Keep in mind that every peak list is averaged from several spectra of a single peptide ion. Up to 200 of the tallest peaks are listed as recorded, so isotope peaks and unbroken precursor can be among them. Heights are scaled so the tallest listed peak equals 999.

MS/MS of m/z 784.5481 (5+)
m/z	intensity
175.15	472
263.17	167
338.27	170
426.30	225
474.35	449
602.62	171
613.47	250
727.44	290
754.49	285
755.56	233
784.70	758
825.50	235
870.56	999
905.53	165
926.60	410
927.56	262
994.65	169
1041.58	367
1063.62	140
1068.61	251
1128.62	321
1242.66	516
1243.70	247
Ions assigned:
175.15	y(1)
474.35	y(4)
926.60	y(8)
1041.58	y(9)
1128.62	y(10)
927.56	y(8) isotope
Interpretation: YIAEHGGSTNAFTSSEHTNFYFDVN(deam)SDSLHDALDR - outside chance; else YIAEHGGSTNAFTSSEHTN(deam)FYFDVNSDSLHDALDR - outside chance; else YIAEHGGSTN(deam)AFTSSEHTNFYFDVNSDSLHDALDR - outside chance
The site of the modification is ambiguous.

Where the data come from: The sample originates from Zea mays. MS/MS fragmentation: HCD. Fragments were measured at unit resolution, so match them within 0.5 m/z.